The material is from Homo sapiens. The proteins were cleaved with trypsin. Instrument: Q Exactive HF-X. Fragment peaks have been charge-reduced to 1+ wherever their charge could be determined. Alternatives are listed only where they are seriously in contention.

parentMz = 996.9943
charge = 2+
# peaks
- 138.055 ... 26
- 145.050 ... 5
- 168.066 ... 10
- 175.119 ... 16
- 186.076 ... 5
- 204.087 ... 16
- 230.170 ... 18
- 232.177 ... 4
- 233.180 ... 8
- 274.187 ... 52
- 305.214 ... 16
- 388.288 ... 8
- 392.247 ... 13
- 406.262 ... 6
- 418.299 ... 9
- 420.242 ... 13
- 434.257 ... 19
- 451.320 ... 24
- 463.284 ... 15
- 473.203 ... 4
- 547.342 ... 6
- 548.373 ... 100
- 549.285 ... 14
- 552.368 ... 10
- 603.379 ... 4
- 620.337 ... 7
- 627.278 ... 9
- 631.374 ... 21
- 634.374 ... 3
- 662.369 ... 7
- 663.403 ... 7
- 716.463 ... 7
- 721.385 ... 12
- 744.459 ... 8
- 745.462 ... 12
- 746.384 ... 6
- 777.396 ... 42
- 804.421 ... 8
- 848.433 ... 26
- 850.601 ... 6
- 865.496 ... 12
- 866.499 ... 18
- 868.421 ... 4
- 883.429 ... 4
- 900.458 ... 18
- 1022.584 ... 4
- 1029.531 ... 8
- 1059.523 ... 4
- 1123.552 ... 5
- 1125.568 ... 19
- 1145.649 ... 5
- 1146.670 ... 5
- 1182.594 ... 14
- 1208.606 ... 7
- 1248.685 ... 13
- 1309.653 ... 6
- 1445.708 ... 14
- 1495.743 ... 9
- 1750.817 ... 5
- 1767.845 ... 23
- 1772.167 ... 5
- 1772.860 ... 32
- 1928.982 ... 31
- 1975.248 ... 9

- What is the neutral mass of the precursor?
  Using (m/z − 1.00728) × 2, the mass is 1991.974 Da.

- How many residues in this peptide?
  Number of residues: 14.

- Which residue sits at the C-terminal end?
  Arginine, R.

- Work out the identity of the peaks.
  175.119 -> y1, 274.187 -> y2, 305.214 -> whole tag, 406.262 -> a1, 434.257 -> b1, 620.337 -> b2, 721.385 -> b3, 746.384 -> y6, 804.421 -> b4-CH4SO, 868.421 -> b4, 883.429 -> y8-NH3, 900.458 -> y8, 1029.531 -> b6-CH4SO, 1125.568 -> y10, 1208.606 -> y11-CH4SO, 1309.653 -> y12-CH4SO, 1495.743 -> y13-CH4SO

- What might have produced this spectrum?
  (tmtpro)-EWTM(ox)PQPGPPYDVR [near certain]

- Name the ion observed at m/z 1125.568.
  The ion at m/z 1125.568 is y10, corresponding to the last 10 residues (PQPGPPYDVR), charge 1+.

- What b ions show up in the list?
  b1, b2, b3 and b4.

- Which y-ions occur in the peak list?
  y1, y2, y6, y8 and y10.

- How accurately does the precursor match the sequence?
  The computed m/z is 996.9941; the error is therefore +0.2 ppm.